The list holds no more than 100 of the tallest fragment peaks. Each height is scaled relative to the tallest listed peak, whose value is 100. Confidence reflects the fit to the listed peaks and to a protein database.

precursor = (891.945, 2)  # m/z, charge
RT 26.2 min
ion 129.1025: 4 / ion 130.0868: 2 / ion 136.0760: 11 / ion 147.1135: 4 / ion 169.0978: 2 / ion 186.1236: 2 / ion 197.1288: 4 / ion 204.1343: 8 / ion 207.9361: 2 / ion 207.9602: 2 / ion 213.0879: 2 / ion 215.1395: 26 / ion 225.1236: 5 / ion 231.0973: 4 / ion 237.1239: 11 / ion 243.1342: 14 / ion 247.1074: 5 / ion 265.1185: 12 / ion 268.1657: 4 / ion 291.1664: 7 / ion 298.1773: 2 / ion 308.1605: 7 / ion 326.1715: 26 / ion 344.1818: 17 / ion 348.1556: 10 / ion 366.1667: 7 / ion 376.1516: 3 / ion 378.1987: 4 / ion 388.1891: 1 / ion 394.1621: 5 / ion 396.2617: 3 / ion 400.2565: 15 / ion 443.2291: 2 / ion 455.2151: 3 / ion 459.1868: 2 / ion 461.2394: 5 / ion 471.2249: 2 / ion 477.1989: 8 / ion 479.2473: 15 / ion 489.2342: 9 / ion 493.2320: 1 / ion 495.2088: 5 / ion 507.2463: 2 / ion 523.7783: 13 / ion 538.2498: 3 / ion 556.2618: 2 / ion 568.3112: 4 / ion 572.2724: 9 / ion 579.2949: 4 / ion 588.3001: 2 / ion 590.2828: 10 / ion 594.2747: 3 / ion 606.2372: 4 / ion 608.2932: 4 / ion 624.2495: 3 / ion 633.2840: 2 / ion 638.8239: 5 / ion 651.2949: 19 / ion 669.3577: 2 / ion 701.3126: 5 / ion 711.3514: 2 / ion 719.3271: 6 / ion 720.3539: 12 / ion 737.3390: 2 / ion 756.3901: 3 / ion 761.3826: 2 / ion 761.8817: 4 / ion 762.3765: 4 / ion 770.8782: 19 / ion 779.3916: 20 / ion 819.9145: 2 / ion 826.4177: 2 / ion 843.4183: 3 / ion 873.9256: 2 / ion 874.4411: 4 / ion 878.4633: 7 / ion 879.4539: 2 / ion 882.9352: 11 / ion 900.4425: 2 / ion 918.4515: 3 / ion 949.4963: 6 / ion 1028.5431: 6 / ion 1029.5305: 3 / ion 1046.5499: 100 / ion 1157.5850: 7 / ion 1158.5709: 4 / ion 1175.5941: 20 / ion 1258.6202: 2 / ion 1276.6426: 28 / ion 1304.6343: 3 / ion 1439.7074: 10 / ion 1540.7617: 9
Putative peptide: EITYTEPAVKGDTSSGK
Est. probability: 0.99
Chemical formula: C76H123N19O30; Monoisotopic mass: 1781.8683 Da; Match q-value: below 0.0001; Precursor neutral mass: 1781.875 Da
Fragment matches: {"1046.5499": "y(11)", "1276.6426": "y(13)", "215.1395": "a(2)", "326.1715": "b(3)-H2O", "779.3916": "y(8)", "1175.5941": "y(12)", "651.2949": "y(7)", "770.8782": "y(15)(2+)", "344.1818": "b(3)", "479.2473": "y(5)", "243.1342": "b(2)", "523.7783": "y(11)(2+)", "265.1185": "int(TY)", "720.3539": "y(14)(2+)", "882.9352": "precursor-H2O(2+)", "237.1239": "int(TY-CO)", "136.0760": "immonium Y", "590.2828": "b(5)-H2O", "348.1556": "int(TYT-H2O)", "1439.7074": "y(14)", "489.2342": "b(4)-H2O", "1540.7617": "y(15)", "204.1343": "y(2)", "878.4633": "y(9)", "1157.5850": "y(12)-H2O", "291.1664": "y(3)", "366.1667": "int(TYT)", "949.4963": "y(10)", "1028.5431": "y(11)-H2O", "719.3271": "b(6)-H2O", "394.1621": "int(YTE)", "638.8239": "y(13)(2+)", "461.2394": "y(5)-H2O", "495.2088": "int(TYTE)", "225.1236": "b(2)-H2O", "247.1074": "int(TY-H2O)", "762.3765": "y(15)-H2O(2+) isotope", "378.1987": "y(4)", "579.2949": "y(12)-H2O(2+)", "129.1025": "y(1)-H2O", "568.3112": "int(PAVKGD)", "231.0973": "int(TE)", "1158.5709": "y(12)-NH3", "608.2932": "b(5)", "761.8817": "y(15)-H2O(2+)", "147.1135": "y(1)", "268.1657": "int(PAV)", "376.1516": "int(YTE-H2O)", "1029.5305": "y(11)-NH3", "594.2747": "y(6)", "1304.6343": "b(12)", "396.2617": "int(PAVK)", "507.2463": "b(4)", "169.0978": "int(PA)", "213.0879": "int(TE-H2O)", "588.3001": "y(12)(2+)", "737.3390": "b(6)", "711.3514": "y(14)-H2O(2+)", "1258.6202": "y(13)-H2O", "633.2840": "y(7)-H2O", "761.3826": "y(8)-H2O", "130.0868": "y(1)-NH3", "186.1236": "y(2)-H2O"}

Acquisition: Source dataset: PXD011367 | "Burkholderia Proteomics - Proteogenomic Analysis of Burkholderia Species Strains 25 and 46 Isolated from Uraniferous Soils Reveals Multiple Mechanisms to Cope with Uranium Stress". Organism(s): Burkholderia sp. H5.7(2011). Experimental condition: strain: SRS-46; genome: SAMN08567954; material: cells; treatment: untreated (no uranium); dose: 0 µM uranium; time: 1 day; medium: 4 M medium with 0.04% yeast extract. Protease for the digest: trypsin. The spectra were recorded on Q Exactive.